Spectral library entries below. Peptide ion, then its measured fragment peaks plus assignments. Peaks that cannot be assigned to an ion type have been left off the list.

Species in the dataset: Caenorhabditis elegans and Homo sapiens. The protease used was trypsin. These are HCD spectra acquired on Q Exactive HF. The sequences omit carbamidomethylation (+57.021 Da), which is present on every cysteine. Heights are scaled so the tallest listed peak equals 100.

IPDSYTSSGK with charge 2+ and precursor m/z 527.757
• 84.08, 12.6% (immonium K-NH3)
• 86.10, 92.8% (immonium L/I)
• 87.10, 2.6% (immonium L/I isotope)
• 129.10, 19.7% (y1-H2O)
• 130.09, 10.3% (y1-NH3)
• 136.08, 9.0% (immonium Y)
• 147.11, 12.3% (y1)
• 183.15, 10.8% (a2)
• 185.09, 25.7% (int PD-CO)
• 186.12, 4.7% (y2-H2O)
• 204.13, 13.8% (y2)
• 211.14, 5.3% (b2)
• 213.09, 38.5% (int PD)
• 265.12, 3.9% (int YT)
• 282.11, 4.6% (int PDS-H2O)
• 291.17, 16.2% (y3)
• 300.12, 11.3% (int PDS)
• 378.20, 15.8% (y4)
• 462.21, 14.1% (y9-H2O++)
• 463.18, 3.5% (int PDSY)
• 471.21, 100.0% (y9++)
• 479.25, 22.1% (y5)
• 642.30, 12.2% (y6)
• 729.34, 43.0% (y7)
• 826.36, 8.1% (y8-H2O)
• 844.37, 64.9% (y8)
• 941.43, 31.2% (y9)
Confidence: 99%

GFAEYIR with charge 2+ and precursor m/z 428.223
• 84.05, 5.5% (immonium E-H2O)
• 86.10, 67.7% (immonium L/I)
• 102.06, 4.7% (immonium E)
• 112.09, 3.3% (immonium R-NH3)
• 120.08, 87.8% (immonium F)
• 136.08, 20.9% (immonium Y)
• 158.09, 4.8% (y1-NH3)
• 173.09, 7.1% (int AE-CO)
• 175.12, 29.4% (y1)
• 177.10, 100.0% (a2)
• 201.09, 7.7% (int AE)
• 205.10, 28.5% (b2)
• 249.16, 5.5% (int YI-CO)
• 271.18, 7.0% (y2-NH3)
• 276.13, 3.0% (b3)
• 277.15, 2.1% (int YI)
• 288.20, 6.4% (y2)
• 293.11, 2.2% (int EY)
• 364.15, 7.0% (int AEY)
• 434.24, 3.1% (y3-NH3)
• 451.27, 20.3% (y3)
• 562.30, 3.1% (y4-H2O)
• 580.31, 15.1% (y4)
• 651.35, 43.6% (y5)
Confidence: 95%

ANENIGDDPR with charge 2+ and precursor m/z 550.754
• 84.05, 5.2% (immonium E-H2O)
• 86.10, 14.4% (immonium L/I)
• 87.06, 2.7% (immonium N)
• 88.04, 2.2% (immonium D)
• 102.06, 3.6% (immonium E)
• 112.09, 2.2% (immonium R-NH3)
• 158.09, 3.8% (a2)
• 169.06, 5.6% (b2-NH3)
• 171.11, 2.8% (int IG)
• 175.12, 15.6% (y1)
• 186.09, 11.4% (b2)
• 226.08, 3.5% (int NE-H2O)
• 244.09, 5.8% (int NE)
• 255.15, 4.1% (y2-NH3)
• 272.17, 100.0% (y2)
• 298.10, 2.7% (b3-NH3)
• 315.13, 2.6% (b3)
• 412.15, 2.8% (b4-NH3)
• 429.17, 2.5% (b4)
• 542.26, 3.4% (b5)
• 559.25, 8.8% (y5)
• 672.33, 2.9% (y6)
• 786.37, 3.3% (y7)
Confidence: 99%

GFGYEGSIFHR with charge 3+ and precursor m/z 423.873
• 102.06, 8.2% (immonium E)
• 110.07, 20.1% (immonium H)
• 112.09, 3.0% (immonium R-NH3)
• 120.08, 100.0% (immonium F)
• 136.08, 60.2% (immonium Y)
• 158.09, 6.1% (y1-NH3)
• 173.13, 5.9% (int SI-CO)
• 175.12, 31.9% (y1)
• 177.10, 78.1% (a2)
• 183.11, 6.7% (int SI-H2O)
• 187.07, 2.9% (int EG)
• 193.10, 60.2% (int GY-CO)
• 201.12, 8.3% (int SI)
• 205.10, 12.8% (b2)
• 221.09, 13.8% (int GY)
• 295.15, 4.4% (y2-NH3)
• 312.18, 11.6% (y2)
• 414.21, 6.8% (y7-H2O++)
• 442.22, 3.3% (y3-NH3)
• 459.25, 20.2% (y3)
• 572.33, 6.9% (y4)
• 659.37, 4.5% (y5)
• 716.39, 24.9% (y6)
• 827.42, 3.9% (y7-H2O)
• 845.43, 17.1% (y7)
Confidence: 99%

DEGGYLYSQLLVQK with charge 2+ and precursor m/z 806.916
• 129.10, 56.3% (y1-H2O)
• 130.09, 35.3% (y1-NH3)
• 136.08, 100.0% (immonium Y)
• 147.11, 54.1% (y1)
• 217.08, 30.2% (a2)
• 244.09, 14.2% (int EGG)
• 245.07, 25.2% (b2)
• 257.16, 17.7% (y2-H2O)
• 258.14, 27.7% (y2-NH3)
• 275.17, 22.2% (y2)
• 278.11, 20.9% (int GGY)
• 329.18, 12.6% (int SQL)
• 359.12, 29.8% (b4)
• 374.24, 23.7% (y3)
• 487.33, 14.0% (y4)
• 815.51, 26.6% (y7)
• 978.56, 30.2% (y8)
• 1091.65, 14.0% (y9)
Confidence: 99%

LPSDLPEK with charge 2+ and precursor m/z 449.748
• 70.07, 80.9% (immonium P)
• 84.04, 5.5% (immonium E-H2O)
• 84.08, 17.9% (immonium K-NH3)
• 86.10, 100.0% (immonium L/I)
• 88.04, 4.8% (immonium D)
• 102.06, 5.2% (immonium E)
• 129.10, 24.0% (y1-H2O)
• 130.09, 19.9% (y1-NH3)
• 147.11, 30.9% (y1)
• 157.10, 8.1% (int PS-CO)
• 183.15, 15.9% (a2)
• 185.09, 8.0% (int PS)
• 199.11, 4.4% (int PE-CO)
• 209.09, 3.7% (int PE-H2O)
• 211.14, 7.7% (b2)
• 227.10, 12.6% (int PE)
• 258.14, 5.1% (y2-H2O)
• 276.16, 3.5% (y2)
• 300.12, 17.8% (int PSD)
• 355.20, 4.3% (y3-H2O)
• 373.21, 57.2% (y3)
• 385.21, 8.8% (a4)
• 393.21, 82.7% (y7++)
• 413.21, 12.2% (b4)
• 486.29, 17.8% (y4)
• 601.32, 8.4% (y5)
• 639.30, 2.9% (int PSDLPE)
• 688.35, 33.9% (y6)
• 785.40, 18.6% (y7)
Confidence: 99%